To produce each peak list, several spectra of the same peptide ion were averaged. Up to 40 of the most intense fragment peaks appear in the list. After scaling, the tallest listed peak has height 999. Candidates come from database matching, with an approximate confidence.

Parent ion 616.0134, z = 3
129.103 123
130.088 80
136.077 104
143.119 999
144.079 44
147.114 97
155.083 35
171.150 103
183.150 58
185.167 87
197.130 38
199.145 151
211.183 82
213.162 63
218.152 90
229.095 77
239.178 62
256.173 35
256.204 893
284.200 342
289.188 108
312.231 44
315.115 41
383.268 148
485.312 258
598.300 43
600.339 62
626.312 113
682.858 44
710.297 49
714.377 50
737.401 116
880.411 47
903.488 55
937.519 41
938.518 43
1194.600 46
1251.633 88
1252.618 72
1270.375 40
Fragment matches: 147.114 y1+; 218.152 y2+; 289.188 y3+; 485.312 y5+; 600.339 y6+; 737.401 y7+; 937.519 y9+; 1194.600 y11+; 1251.633 y12+; 626.312 y12++; 682.858 y13++; 284.200 b2+; 383.268 b3+; 129.103 y1-H2O+; 130.088 y1-NH3+; 143.119 a1+; 256.204 a2+; 155.083 internal GP; 171.150 internal VV-CO; 185.167 internal LV-CO; 197.130 internal PV; 199.145 internal VV; 213.162 internal LV; 312.231 internal LVV; 315.115 internal GPC[Carbamidomethyl]; 710.297 internal PC[Carbamidomethyl]SIHD; 938.518 y9+ 13C; 1252.618 y12+ 13C
Likeliest peptide: [Carbamidomethyl]-LLVVIGPC[Carbamidomethyl]SIHDPVAAK (prob. 99%)
Mods: carbamidomethylation on the N-terminus and carbamidomethylation on C8 | Intensity explained: 86% | Source protein: Phospho-2-dehydro-3-deoxyheptonate aldolase, Phe-sensitive (aroG, P0AB91) | Location: 54-70 | Species: Escherichia coli

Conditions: Sample species: Escherichia coli. Fragmentation type: HCD.